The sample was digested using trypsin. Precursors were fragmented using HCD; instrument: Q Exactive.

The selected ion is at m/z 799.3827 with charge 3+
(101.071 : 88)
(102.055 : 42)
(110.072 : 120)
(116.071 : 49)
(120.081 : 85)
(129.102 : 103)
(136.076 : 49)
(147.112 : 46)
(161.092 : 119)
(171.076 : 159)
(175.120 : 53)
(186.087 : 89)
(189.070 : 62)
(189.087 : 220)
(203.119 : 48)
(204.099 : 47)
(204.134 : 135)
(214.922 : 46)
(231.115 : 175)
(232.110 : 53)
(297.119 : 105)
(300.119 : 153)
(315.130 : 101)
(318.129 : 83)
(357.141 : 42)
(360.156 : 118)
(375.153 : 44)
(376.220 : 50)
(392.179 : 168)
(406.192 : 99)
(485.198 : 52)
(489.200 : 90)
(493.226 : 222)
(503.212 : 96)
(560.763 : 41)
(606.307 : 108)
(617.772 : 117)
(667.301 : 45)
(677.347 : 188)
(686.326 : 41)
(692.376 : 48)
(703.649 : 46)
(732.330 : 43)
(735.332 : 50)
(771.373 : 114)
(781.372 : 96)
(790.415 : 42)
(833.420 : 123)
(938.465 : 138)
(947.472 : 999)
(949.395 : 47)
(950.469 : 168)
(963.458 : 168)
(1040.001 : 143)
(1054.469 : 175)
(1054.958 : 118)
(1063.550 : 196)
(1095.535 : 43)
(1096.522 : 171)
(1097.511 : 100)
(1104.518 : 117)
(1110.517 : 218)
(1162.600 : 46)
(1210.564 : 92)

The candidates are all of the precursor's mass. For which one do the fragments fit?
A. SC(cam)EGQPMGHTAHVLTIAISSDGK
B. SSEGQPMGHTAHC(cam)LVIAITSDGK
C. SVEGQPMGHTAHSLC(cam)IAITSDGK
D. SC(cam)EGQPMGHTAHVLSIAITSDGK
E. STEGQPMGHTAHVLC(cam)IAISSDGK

STEGQPMGHTAHVLC(cam)IAISSDGK, candidate E. Matching the b and y ions to the spectrum gives 7 for A, 4 for B, 3 for C, 3 for D and 20 for E.

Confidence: 99%
Fragment ions:
- 947.472: y18++
- 493.226: y5
- 189.087: b2
- 1063.550: y10
- 677.347: y7
- 950.469: y9
- 171.076: b2-H2O
- 300.119: b3-H2O
- 1040.001: y20++
- 938.465: y18-H2O++
- 204.134: y2
- 833.420: y16++
- 110.072: H immonium
- 161.092: a2
- 1104.518: y21++
- 617.772: b12++
- 606.307: y6
- 297.119: EGQ-H2O internal
- 129.102: y1-H2O
- 315.130: EGQ internal
- 406.192: y4
- 503.212: b5
- 186.087: GQ internal
- 101.071: Q immonium
- 318.129: b3
- 189.070: MG internal
- 485.198: b5-H2O
- 1162.600: y11
- 147.112: y1
- 667.301: b13++
- 375.153: b4
- 1095.535: y21-H2O++
- 357.141: b4-H2O
- 790.415: y8
- 102.055: E immonium